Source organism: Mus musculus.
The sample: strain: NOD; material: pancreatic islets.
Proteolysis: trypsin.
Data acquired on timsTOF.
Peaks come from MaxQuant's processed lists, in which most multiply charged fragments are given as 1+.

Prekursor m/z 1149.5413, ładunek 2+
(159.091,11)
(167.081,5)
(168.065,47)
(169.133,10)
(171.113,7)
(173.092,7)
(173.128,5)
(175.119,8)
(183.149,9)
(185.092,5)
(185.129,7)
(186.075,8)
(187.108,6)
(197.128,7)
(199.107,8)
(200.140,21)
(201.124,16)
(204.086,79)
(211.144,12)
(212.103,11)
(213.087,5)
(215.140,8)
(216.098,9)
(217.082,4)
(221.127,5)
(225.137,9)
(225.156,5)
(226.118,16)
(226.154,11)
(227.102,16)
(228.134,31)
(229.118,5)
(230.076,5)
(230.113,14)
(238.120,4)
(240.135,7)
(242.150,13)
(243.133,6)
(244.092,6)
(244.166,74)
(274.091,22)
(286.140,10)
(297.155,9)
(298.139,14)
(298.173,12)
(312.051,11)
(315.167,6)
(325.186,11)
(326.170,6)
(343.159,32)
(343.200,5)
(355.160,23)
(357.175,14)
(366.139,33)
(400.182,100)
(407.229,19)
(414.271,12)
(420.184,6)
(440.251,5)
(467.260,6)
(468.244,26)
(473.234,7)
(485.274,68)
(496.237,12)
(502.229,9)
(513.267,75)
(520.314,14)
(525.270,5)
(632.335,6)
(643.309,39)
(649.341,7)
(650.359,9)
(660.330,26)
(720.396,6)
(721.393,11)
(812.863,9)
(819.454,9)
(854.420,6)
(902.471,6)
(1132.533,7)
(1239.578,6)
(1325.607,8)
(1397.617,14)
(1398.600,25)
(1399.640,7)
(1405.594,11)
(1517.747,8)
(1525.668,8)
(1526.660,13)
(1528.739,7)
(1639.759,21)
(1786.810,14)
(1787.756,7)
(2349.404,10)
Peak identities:
* 400.182 = b4
* 513.267 = b5
* 244.166 = y2
* 485.274 = a5
* 343.159 = b3
* 228.134 = b2
* 660.330 = b6
* 200.140 = a2
* 407.229 = y3
* 1397.617 = y11
* 520.314 = y4
* 1526.660 = y12+i
* 226.154 = y2-18
* 286.140 = internal-DGL
* 819.454 = y7
* 1525.668 = y12
* 171.113 = b1
* 720.396 = y6
* 632.335 = y5-17
* 315.167 = a3
* 230.076 = internal-GDG
Rank 1: [+57.0215]-LGDGLFLQC[+57.0215]C[+57.0215]EEVAELYPK
Confidence: fairly confident, 90%
Calculated mass: 2297.0708 Da | Error: -1.2 ppm | Bond coverage: 13 of 18 | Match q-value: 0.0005 | Neutral mass: 2297.068 Da